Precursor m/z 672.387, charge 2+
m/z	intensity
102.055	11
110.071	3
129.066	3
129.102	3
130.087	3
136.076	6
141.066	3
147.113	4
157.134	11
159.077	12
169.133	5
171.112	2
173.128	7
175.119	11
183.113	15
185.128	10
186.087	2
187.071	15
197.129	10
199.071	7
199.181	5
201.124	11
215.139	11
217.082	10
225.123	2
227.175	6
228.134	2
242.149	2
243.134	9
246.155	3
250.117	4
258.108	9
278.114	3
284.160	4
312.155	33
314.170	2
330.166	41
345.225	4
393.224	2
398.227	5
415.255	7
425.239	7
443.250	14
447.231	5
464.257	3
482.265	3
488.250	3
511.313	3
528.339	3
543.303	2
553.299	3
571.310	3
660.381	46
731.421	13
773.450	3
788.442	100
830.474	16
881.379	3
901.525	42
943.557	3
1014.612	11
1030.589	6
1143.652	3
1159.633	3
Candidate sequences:
1. LSELLGAPVAFAR	0.99
Mods: none
Theoretical neutral mass: 1342.7609 Da
Explained intensity: 74%
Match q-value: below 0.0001
Precursor neutral mass: 1342.759 Da
Peak labels: 102.055: imm(E); 129.066: internal-GA; 169.133: internal-PV-28; 171.112: internal-LG; 173.128: a2; 175.119: y1; 183.113: b2-18; 197.129: internal-PV; 199.071: internal-SE-18; 199.181: internal-LL-28; 201.124: b2; 215.139: internal-EL-28; 217.082: internal-SE; 225.123: internal-EL-18; 227.175: internal-LL; 242.149: internal-LGA; 243.134: internal-EL; 246.155: y2; 312.155: b3-18; 330.166: b3; 393.224: y3; 415.255: a4; 425.239: b4-18; 443.250: b4; 447.231: y4-17; 464.257: y4; 660.381: y6; 731.421: y7; 788.442: y8; 901.525: y9; 1014.612: y10; 1143.652: y11

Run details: This one is from Microbacterium sp. The sample: strain: HG3. The digest was prepared with trypsin. Tandem mass spectra were obtained on Q Exactive HF.